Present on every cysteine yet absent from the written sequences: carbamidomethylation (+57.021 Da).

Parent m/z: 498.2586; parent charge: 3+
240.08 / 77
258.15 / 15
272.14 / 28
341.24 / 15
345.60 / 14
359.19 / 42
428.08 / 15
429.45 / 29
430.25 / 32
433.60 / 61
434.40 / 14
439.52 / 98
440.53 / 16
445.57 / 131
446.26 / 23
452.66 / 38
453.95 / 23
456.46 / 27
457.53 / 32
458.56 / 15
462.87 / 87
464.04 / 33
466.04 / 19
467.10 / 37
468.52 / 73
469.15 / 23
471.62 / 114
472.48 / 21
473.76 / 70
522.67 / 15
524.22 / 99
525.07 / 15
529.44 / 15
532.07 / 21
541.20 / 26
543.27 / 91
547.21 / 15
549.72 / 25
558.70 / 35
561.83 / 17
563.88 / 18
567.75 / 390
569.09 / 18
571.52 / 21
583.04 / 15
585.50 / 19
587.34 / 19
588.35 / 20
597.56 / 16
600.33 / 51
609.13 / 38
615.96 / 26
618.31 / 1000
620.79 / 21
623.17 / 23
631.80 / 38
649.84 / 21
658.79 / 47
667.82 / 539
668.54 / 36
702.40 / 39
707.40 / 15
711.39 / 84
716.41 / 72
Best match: ASVTSTSTSKPSSPR
Confidence: 99%
Runners-up: nothing close
Formula: C60H105N19O25 | Calculated mass: 1491.7529 Da | Error: +0.7 ppm | Backbone bonds with an ion: 6 of 14 | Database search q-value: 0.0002 | Measured neutral mass: 1491.754 Da | Stretches of unproven order: T4-T6, T8-K10, P11-R15
Marked peaks: 543.27 -> y5 | 430.25 -> y8²⁺ | 473.76 -> y9²⁺ | 618.31 -> y12²⁺ | 667.82 -> y13²⁺ | 445.57 -> y13³⁺ | 711.39 -> y14²⁺ | 524.22 -> y10²⁺ or b11²⁺ | 567.75 -> y11²⁺ or b12²⁺

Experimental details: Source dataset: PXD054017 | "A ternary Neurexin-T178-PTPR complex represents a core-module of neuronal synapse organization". Species in the dataset: Mus musculus and Rattus norvegicus. Brain or neuron membrane fractions solubilized in CL-91, affinity-purified, run briefly on SDS-PAGE, lanes cut in two sections, in-gel trypsin digest; nanoLC C18, acetic acid/acetonitrile gradient, Orbitrap Elite (CID top10) or Q Exactive HF-X (HCD top25), positive mode. The sample: material: brain membrane fraction; treatment: affinity purification with anti-GBRG2; method: Orbitrap Elite, CID top10. Enzyme used for proteolysis: trypsin. Low-resolution MS/MS; allow 0.5 m/z on fragment masses.